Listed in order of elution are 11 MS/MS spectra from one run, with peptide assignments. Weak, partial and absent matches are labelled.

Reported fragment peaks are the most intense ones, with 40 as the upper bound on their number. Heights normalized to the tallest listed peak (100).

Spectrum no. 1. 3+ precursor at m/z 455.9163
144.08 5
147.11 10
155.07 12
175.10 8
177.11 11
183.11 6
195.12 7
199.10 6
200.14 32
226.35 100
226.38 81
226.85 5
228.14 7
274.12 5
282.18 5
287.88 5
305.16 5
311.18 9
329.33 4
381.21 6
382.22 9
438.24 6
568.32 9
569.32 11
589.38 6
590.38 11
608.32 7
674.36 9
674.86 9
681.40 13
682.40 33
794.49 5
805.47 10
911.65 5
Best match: none found
Precursor neutral mass: 1364.727 Da

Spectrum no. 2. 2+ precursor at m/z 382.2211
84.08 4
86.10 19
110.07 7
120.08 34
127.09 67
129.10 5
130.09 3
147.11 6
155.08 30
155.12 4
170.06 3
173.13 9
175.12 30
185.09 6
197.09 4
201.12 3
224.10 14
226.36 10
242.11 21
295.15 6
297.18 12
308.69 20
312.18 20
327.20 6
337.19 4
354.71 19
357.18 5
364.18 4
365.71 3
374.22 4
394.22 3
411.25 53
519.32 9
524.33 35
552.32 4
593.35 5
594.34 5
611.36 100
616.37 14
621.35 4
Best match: FPSTAIK (prob. 55%)
Precursor neutral mass: 762.428 Da
Fragment assignments:
120.08	immonium F
308.69	y6(2+)
86.10	immonium L/I
616.37	y6
519.32	y5
147.11	y1
129.10	y1-H2O
84.08	immonium K-NH3
130.09	y1-NH3

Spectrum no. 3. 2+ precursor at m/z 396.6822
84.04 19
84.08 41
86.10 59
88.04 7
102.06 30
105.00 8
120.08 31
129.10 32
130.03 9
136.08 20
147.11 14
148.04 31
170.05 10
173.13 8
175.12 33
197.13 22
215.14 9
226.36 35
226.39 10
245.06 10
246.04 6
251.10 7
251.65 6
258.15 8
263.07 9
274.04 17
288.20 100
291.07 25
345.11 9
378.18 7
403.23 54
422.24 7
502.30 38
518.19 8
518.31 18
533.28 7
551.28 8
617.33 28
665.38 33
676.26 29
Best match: EEMQAGK (prob. 40%)
Precursor neutral mass: 791.350 Da
Fragment assignments:
403.23	y4
84.08	immonium K-NH3
129.10	y1-H2O
102.06	a1
84.04	immonium E-H2O
147.11	y1
518.19	b4
258.15	y3-NH3

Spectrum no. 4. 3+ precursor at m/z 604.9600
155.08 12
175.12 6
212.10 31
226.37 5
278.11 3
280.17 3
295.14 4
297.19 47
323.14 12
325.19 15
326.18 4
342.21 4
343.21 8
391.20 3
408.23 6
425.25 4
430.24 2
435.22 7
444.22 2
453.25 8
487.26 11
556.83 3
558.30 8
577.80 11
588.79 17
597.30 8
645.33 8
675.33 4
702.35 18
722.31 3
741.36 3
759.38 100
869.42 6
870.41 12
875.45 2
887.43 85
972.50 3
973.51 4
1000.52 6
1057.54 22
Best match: HIEDTGSTPSIGENDLK (prob. 60%)
Precursor neutral mass: 1811.858 Da
Fragment assignments:
675.33	y6
972.50	y9
722.31	b7-H2O
875.45	y8

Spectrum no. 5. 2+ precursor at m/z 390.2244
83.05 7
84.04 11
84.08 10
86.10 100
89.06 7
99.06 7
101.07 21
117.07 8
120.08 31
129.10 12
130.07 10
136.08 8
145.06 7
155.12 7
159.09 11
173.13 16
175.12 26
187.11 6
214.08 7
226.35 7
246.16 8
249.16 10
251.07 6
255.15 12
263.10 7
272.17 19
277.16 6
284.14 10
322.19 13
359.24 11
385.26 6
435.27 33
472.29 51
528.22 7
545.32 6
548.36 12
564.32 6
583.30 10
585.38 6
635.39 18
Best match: GSSLLFR (prob. 85%)
Explained intensity: 44%
Precursor neutral mass: 778.434 Da
Order not fixed by the main ion series: G1-S2
Fragment assignments:
86.10	immonium L/I
435.27	y3
120.08	immonium F
175.12	y1
635.39	y5
322.19	y2
548.36	y4
117.07	a2
214.08	b3-H2O
145.06	b2
Probable second peptide in the scan: GNKPWISLPR [z=3] - y2 272.17, y3 385.26, y4 472.29, b5 583.30, y5 585.38

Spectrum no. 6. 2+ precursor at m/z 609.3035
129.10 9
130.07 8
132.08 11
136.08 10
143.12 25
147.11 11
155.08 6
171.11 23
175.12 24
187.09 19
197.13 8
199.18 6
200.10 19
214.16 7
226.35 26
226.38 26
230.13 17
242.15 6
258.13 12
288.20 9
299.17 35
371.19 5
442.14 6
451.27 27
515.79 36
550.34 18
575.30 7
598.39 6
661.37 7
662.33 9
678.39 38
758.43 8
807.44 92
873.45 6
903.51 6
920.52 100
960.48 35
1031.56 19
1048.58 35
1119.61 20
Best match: AWSDC(+57.02)PQIIK (prob. 90%)
Explained intensity: 13%
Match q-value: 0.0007
Source protein: Capping protein-inhibiting regulator of actin dynamics (CRACD, Q6ZU35)
Precursor neutral mass: 1216.592 Da
Order not fixed by the main ion series: A1-W2, P6-I9
Fragment assignments:
960.48	y8
230.13	a2
258.13	b2
147.11	y1
129.10	y1-H2O
758.43	y6
598.39	y5
873.45	y7
Probable second peptide in the scan: VAQLEQVYIR [z=2] - b2 171.11, y1 175.12, y2 288.20, b3 299.17, y3 451.27, y4 550.34, y5 678.39, y6 807.44, y7 920.52, y8 1048.58, y9 1119.61

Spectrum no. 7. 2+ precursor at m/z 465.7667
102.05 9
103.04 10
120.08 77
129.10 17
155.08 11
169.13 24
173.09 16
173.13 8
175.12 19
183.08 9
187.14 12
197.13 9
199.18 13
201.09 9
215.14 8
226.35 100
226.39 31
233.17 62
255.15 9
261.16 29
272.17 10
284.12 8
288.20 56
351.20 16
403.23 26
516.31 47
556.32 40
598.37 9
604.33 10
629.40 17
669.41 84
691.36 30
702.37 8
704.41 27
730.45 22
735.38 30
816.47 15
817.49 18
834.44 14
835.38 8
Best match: EATLLDLR (prob. 99%)
Explained intensity: 24%
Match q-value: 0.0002
Source protein: Trafficking protein particle complex subunit 10 (TRAPPC10, P48553)
Precursor neutral mass: 929.519 Da
Order not fixed by the main ion series: E1-A2
Fragment assignments:
288.20	y2
516.31	y4
403.23	y3
730.45	y6
175.12	y1
629.40	y5
173.09	a2
102.05	a1
201.09	b2
183.08	b2-H2O
284.12	b3-H2O

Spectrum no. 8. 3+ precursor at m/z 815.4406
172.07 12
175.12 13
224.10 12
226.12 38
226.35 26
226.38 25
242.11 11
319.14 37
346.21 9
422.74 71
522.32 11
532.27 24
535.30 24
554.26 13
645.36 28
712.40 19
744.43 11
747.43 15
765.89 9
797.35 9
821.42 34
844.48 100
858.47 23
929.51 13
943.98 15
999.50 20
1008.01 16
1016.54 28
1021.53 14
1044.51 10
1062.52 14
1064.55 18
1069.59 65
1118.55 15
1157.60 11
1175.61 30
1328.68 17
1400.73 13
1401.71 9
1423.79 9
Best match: LSPGPSSQPGLPGSLPQPPQPLHR (prob. 90%)
Explained intensity: 51%
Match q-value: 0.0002
Source protein: Protein capicua homolog (CIC, Q96RK0)
Precursor neutral mass: 2443.300 Da
Order not fixed by the main ion series: L1-L11, P12-G13, S14-L15, P16-Q17, P19-Q20, P21-H23
Fragment assignments:
844.48	y7
422.74	y7(2+)
1069.59	y9
226.12	internal-QP
1175.61	b13
535.30	y9(2+)
712.40	y13(2+)
747.43	y6
1021.53	b11
175.12	y1
554.26	internal-PGPSSQ
224.10	internal-SPG-H2O
242.11	internal-SPG
522.32	y4
1157.60	b13-H2O
1423.79	y13
Probable second peptide in the scan: NGFIQSLKDDPSQSANVLGEAQK [z=3] - b2 172.07, b3 319.14, y3 346.21, y5 532.27, y6 645.36, y7 744.43, y8 858.47, y9 929.51, y10 1016.54, b10 1118.55, y13 1328.68

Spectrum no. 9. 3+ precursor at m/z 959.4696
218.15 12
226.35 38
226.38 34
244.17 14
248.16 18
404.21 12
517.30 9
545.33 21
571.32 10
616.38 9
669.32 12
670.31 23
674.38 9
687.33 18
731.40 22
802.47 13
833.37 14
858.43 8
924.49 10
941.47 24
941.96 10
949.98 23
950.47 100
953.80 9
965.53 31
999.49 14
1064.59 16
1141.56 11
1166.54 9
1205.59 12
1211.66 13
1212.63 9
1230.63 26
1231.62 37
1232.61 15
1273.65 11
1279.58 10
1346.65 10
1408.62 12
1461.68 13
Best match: VGFYGAHFGDLDEQEFVYKEPSITK (prob. 99%)
Explained intensity: 29%
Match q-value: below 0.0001
Source protein: Dedicator of cytokinesis protein 6 (DOCK6, Q96HP0)
Precursor neutral mass: 2875.387 Da
Order not fixed by the main ion series: V1-Y4, G5-A6, H7-F8, G9-D12, Q14-E15, P21-I23, T24-K25
Fragment assignments:
965.53	y8
545.33	y5
248.16	y2
1064.59	y9
833.37	b15(2+)
999.49	y17(2+)
1211.66	y10
802.47	y7
1408.62	b13
1205.59	y21(2+)
1141.56	y19(2+)
1279.58	b12
953.80	p-NH3(3+)
674.38	y6
1166.54	b20(2+)

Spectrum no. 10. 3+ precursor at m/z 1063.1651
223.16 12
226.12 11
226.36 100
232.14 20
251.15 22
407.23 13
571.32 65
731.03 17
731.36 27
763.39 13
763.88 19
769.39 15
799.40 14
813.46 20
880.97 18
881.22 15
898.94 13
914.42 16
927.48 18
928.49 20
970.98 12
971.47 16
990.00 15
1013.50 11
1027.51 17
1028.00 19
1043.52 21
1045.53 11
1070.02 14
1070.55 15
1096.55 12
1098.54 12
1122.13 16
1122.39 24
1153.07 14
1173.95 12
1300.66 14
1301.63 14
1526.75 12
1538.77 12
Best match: no reliable match
Precursor neutral mass: 3186.473 Da

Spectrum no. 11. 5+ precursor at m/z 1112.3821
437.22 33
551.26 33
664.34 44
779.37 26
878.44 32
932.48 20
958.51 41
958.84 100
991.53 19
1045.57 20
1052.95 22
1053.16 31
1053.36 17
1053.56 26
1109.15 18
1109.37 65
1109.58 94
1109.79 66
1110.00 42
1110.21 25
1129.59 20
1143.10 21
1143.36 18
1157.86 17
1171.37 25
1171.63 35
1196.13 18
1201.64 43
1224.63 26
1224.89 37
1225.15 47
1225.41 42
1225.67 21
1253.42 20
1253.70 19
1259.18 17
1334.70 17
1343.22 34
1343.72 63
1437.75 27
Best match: unidentified
Precursor neutral mass: 5556.874 Da

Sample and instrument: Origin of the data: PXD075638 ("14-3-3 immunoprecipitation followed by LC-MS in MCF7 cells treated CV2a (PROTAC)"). The sample originates from Homo sapiens. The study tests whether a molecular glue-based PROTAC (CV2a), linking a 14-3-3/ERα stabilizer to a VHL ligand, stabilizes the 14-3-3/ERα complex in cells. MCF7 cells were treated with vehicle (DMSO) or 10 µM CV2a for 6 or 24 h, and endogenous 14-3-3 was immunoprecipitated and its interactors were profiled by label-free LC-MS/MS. Enzyme used for proteolysis: trypsin. Instrument: Orbitrap Exploris 480 (fragmentation by HCD).